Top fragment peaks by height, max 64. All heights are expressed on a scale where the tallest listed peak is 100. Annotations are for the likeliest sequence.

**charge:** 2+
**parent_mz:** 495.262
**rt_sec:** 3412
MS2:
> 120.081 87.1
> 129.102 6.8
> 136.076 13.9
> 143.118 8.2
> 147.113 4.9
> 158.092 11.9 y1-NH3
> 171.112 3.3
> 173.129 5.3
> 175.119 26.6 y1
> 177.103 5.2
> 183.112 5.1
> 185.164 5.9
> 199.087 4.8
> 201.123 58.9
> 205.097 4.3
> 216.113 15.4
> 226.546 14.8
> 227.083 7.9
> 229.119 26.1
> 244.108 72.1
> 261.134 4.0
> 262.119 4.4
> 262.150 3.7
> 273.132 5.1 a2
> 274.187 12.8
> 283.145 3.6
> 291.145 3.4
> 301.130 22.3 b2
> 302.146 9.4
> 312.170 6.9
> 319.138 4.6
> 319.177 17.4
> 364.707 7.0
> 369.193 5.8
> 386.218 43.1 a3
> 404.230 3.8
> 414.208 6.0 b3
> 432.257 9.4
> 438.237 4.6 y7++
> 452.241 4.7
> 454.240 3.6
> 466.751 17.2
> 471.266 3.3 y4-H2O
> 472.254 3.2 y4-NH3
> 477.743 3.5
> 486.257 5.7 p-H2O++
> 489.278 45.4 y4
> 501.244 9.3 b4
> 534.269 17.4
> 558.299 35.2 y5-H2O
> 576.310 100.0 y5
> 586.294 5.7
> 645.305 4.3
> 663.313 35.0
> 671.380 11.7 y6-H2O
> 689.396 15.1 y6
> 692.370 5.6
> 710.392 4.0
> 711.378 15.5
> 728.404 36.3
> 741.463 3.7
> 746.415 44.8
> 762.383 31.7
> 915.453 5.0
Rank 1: NWLSISNR
Match confidence: 0.98
Mods: none
Backbone bonds with an ion: 5 of 7
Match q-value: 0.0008
Stretches of unproven order: I5-N7

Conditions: Material from Fervidobacterium changbaicum was analysed. Comparative shotgun proteomics of the thermophilic bacterium Fervidobacterium changbaicum CBS-1 grown anaerobically on chicken feather or glucose as sole carbon source. Cellular proteome and exoproteome were analysed to find enzymes involved in feather keratin degradation. Conditions of this sample: strain: CBS-1; genome: CP026721. Proteolytic enzyme: trypsin. Acquisition instrument: Orbitrap Exploris 480.